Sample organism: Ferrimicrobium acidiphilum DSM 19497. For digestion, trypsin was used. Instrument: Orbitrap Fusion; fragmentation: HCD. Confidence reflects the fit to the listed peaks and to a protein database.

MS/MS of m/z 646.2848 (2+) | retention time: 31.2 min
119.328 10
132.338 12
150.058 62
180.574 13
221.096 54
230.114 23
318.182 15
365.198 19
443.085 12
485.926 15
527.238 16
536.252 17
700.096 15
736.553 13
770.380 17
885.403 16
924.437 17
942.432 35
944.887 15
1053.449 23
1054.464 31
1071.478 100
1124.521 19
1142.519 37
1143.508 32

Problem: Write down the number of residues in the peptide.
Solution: Residue count: 11.

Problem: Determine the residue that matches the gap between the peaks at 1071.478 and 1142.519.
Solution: Gap of 71.041 observed, consistent with residue mass 71.037 for alanine (A).

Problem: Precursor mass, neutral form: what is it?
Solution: Result 1290.555 Da; calc: (m/z − 1.00728) × 2.

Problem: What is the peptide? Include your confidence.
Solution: QVHLYEDGEAM
How sure: 99%
Alternative assignments: none

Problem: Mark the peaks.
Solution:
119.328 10 unknown
132.338 12 unknown
150.058 62 y1
180.574 13 unknown
221.096 54 y2
230.114 23 unknown
318.182 15 unknown
365.198 19 b3
443.085 12 unknown
485.926 15 unknown
527.238 16 b9-H2O++
536.252 17 unknown
700.096 15 unknown
736.553 13 unknown
770.380 17 b6
885.403 16 b7
924.437 17 b8-H2O
942.432 35 b8
944.887 15 unknown
1053.449 23 b9-H2O
1054.464 31 b9-NH3
1071.478 100 b9
1124.521 19 b10-H2O
1142.519 37 b10
1143.508 32 unknown